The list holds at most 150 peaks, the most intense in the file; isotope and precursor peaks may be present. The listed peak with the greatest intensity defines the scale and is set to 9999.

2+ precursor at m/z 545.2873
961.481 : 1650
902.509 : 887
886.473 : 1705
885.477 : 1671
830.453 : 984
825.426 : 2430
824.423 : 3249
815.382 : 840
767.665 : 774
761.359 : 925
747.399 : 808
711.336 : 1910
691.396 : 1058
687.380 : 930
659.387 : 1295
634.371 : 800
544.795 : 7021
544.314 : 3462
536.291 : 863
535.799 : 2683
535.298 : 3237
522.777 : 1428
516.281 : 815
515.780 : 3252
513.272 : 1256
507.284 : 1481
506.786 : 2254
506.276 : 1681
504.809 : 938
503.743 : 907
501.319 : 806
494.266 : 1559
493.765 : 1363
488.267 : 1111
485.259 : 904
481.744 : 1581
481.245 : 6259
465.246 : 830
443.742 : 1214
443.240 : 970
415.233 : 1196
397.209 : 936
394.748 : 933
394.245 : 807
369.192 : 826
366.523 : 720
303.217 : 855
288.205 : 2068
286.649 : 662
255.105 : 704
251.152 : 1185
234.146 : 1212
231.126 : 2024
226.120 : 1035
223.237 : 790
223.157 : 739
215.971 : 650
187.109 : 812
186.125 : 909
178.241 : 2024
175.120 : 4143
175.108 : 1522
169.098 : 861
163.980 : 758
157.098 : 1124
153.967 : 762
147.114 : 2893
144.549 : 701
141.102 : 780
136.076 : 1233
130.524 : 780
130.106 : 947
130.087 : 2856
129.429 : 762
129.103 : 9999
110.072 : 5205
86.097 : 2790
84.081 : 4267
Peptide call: KHIDAQYSK (99%)
Chemical formula: C48H76N14O15 | Calculated monoisotopic mass: 1088.5615 Da | Share of listed intensity explained: 38% | Bond coverage: 6 of 8 | From protein: Probable dual-specificity RNA methyltransferase RlmN (rlmN, A0A2G8I5A5) | Species: Prevotella intermedia
Fragment ions: 84.08 is Imm-K-NH3; 86.10 is Imm-L/I; 110.07 is Imm-H; 129.10 is y1-H2O; 130.09 is y1-NH3; 130.11 is y1-H2O M+1; 136.08 is Imm-Y; 147.11 is y1; 234.15 is y2; 397.21 is y3; 481.25 is y8 2+; 481.74 is y8 2+ M+1; 536.29 is precursor-H2O 2+; 711.34 is y6; 824.42 is y7; 825.43 is y7 M+1; 961.48 is y8

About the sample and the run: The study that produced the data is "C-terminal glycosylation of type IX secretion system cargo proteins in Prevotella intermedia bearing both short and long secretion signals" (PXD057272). Source organism: Prevotella intermedia ATCC 25611 = DSM 20706. Sample conditions: strain: ATCC 25611; medium: brain-heart infusion and tryptic soy broth with hemin, vitamin K and cysteine; time: 24 h growth. Proteins were digested with trypsin. Instrument used: Orbitrap Fusion Lumos.